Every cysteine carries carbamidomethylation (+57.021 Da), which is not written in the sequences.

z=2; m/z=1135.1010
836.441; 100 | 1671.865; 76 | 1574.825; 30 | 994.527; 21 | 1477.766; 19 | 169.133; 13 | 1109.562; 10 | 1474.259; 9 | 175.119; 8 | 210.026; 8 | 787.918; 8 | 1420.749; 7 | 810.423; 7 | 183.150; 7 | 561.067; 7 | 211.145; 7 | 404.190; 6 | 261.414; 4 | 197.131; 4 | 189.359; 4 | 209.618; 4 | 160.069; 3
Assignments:
m/z 175.119: y1 +R
m/z 810.423: y7
m/z 994.527: y9 +IA
m/z 1109.562: y10 +D
m/z 1420.749: y13 +PTL
m/z 1477.766: y14 +G
m/z 1574.825: y15 +P
m/z 787.918: y15(2+)
m/z 1671.865: y16 +P
m/z 836.441: y16(2+)
m/z 169.133: int. PV-CO
m/z 197.131: int. PV
Possible identities:
#1 TGVSGPVPPGPTLDIASSVYQAR (high, 90%)
Mods: none; Chemical formula: C100H161N27O33; Monoisotopic mass: 2268.1750 Da; Precursor error: +5.5 ppm; Intensity explained: 84%; Source protein: L-ascorbate oxidase (LOC100819758, I1MR46); Residues: 305-327; Protein's organism: Glycine max; Measured neutral mass: 2268.187 Da; Residues whose order the peaks leave open: T1-V7, P11-L13, I15-A16, S17-A22

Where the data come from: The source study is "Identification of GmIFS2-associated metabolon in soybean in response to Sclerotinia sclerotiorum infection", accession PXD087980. Sample from Glycine max. Stem protein extract; anti-GFP magnetic bead co-IP; on-bead trypsin digestion; HLB cleanup; Easy-nLC 1000 C18 nano-LC, 150 min gradient; Q Exactive top-10 DDA, m/z 300–2000. Experimental condition: strain: Williams 82; material: stem; genotype: GmIFS2-YFP transgenic; treatment: Sclerotinia sclerotiorum infection; extract: anti-GFP co-immunoprecipitation. The enzyme used for digestion was trypsin. Measurements were performed with Q Exactive as the instrument.